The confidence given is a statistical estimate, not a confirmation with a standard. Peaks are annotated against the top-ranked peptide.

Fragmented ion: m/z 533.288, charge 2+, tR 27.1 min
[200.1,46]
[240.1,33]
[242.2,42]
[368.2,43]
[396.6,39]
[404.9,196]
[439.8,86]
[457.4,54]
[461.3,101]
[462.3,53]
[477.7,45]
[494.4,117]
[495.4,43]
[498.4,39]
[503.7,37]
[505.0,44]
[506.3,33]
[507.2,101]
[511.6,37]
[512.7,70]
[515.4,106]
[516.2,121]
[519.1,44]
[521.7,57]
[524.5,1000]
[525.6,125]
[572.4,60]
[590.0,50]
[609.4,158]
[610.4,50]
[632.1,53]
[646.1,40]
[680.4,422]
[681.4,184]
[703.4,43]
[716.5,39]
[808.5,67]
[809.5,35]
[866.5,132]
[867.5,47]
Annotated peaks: no assignments
Candidate: no peptide assigned
Precursor neutral mass: 1064.561 Da

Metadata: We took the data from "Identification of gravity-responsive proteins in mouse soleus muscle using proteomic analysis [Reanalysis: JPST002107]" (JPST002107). The biological source of the sample is Mus musculus. Experimental condition: strain: C57BL/6J; material: soleus muscle; treatment: hypergravity. The digest was prepared with trypsin. The instrument used was LTQ Orbitrap Elite. Fragment tolerance: 0.5 m/z.